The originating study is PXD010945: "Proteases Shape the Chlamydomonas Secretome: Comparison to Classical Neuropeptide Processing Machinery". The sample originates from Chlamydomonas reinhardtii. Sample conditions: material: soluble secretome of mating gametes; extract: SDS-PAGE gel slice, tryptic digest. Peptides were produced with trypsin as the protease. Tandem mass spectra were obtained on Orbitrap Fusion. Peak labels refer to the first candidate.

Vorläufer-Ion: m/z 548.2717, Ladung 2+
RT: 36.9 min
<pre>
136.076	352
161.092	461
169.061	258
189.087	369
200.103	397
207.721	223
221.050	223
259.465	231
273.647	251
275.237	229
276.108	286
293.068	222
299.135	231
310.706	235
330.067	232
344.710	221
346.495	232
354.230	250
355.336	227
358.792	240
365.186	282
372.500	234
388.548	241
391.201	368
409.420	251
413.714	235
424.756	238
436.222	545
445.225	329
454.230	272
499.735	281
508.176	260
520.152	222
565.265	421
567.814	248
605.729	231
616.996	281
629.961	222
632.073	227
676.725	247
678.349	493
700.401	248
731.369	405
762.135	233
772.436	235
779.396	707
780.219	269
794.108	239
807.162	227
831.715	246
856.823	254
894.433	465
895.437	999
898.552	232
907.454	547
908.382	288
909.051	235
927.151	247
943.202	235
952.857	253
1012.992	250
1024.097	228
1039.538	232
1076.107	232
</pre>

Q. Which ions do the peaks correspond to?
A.
y(3) +SMK: 365.186
y(4) +A: 436.222
y(5) +E: 565.265
y(6) +L: 678.349
y(7) +T: 779.396
y(8) +Q: 907.454
y(8)++: 454.230
b(2) +TS: 189.087
y(8)-H2O++: 445.225
b(3)-H2O: 299.135
a(2): 161.092

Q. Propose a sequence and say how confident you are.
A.
* TSQTLEASMK, probability 0.99